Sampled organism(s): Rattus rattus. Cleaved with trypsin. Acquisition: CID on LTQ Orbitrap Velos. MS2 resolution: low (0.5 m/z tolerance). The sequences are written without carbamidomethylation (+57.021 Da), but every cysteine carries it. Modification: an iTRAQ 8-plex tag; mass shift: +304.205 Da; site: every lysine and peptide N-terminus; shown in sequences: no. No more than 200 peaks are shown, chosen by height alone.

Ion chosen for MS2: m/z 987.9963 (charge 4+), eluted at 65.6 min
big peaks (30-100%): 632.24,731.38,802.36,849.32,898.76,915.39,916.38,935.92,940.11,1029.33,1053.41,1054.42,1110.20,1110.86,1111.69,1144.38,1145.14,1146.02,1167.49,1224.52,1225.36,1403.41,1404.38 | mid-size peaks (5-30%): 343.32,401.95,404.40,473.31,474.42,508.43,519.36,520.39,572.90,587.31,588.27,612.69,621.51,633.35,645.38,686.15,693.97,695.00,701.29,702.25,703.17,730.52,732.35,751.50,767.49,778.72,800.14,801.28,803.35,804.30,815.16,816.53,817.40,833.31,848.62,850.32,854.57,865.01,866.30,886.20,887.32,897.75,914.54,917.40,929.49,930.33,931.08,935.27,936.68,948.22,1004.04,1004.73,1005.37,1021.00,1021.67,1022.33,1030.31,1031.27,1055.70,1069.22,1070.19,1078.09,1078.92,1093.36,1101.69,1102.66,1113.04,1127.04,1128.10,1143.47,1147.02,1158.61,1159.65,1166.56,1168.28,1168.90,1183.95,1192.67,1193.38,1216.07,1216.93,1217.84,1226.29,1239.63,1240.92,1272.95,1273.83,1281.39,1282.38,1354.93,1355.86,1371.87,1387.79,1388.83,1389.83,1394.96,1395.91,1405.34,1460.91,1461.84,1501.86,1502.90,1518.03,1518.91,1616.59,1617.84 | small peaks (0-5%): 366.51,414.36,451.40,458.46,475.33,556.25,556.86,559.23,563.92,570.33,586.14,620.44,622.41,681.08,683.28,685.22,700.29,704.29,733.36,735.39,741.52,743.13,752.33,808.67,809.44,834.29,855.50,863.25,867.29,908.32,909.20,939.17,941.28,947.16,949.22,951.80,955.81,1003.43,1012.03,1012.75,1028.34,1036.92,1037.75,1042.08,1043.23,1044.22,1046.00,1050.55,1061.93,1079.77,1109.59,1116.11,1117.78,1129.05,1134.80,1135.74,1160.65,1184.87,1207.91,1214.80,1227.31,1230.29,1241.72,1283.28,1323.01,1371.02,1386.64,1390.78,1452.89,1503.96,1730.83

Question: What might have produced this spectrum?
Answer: VDIVAINDPFIDLNYM(ox)VYM(ox)FQYDSTHGK - almost certain

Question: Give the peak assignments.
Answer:
508.43 → y2+
645.38 → y3+
833.31 → y5+
1239.63 → y8+
1386.64 → y9+
693.97 → y9++
767.49 → y10++
1053.41 → y14++
1110.86 → y15++
1167.49 → y16++
1224.52 → y17++
854.57 → y18+++
1403.41 → y20++
935.92 → y20+++
1460.91 → y21++
1518.03 → y22++
519.36 → b2+
632.24 → b3+
731.38 → b4+
802.36 → b5+
915.39 → b6+
1029.33 → b7+
1388.83 → b10+
1501.86 → b11+
1616.59 → b12+
1004.04 → b15++
1127.04 → b17++
1355.86 → b20++
1144.38 → b8+ or y26+++
520.39 → b2+ isotope
633.35 → b3+ isotope
732.35 → b4+ isotope
803.35 → b5+ isotope
834.29 → y5+ isotope
916.38 → b6+ isotope
1030.31 → b7+ isotope
1389.83 → b10+ isotope
1502.90 → b11+ isotope

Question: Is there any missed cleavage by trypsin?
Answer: None present.

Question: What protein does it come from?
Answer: Glyceraldehyde-3-phosphate dehydrogenase (Gapdh, P04797, Rattus norvegicus), residues 26 to 53; the same sequence is also encoded elsewhere (other genes: 5).